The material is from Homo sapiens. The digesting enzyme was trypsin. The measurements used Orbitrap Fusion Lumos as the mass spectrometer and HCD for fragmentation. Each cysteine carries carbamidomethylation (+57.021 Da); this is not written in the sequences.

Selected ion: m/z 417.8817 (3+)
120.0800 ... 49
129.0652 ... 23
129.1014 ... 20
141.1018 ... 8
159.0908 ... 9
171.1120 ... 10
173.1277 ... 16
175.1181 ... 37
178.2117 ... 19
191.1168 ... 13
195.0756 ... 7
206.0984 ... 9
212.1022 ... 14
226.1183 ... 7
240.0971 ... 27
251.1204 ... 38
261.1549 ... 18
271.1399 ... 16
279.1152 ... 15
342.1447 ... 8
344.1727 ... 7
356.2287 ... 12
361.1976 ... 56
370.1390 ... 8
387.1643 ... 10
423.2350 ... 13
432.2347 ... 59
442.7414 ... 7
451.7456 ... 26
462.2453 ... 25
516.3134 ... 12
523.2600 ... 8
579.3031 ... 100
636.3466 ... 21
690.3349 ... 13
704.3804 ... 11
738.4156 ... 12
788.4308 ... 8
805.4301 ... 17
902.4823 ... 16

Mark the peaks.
[(175.1181, "y1+ +R"), (361.1976, "y2+ +W"), (462.2453, "y3+ +T"), (704.3804, "y4+ +K(+114.04)"), (805.4301, "y5+ +T"), (902.4823, "y6+ +P"), (451.7456, "y6++"), (279.1152, "b2+ +MF"), (344.1727, "y2-NH3+"), (442.7414, "y6-H2O++"), (251.1204, "a2+"), (120.0800, "F immonium"), (159.0908, "W immonium")]

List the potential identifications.
MFAPTK(+114.04)TWR, 99%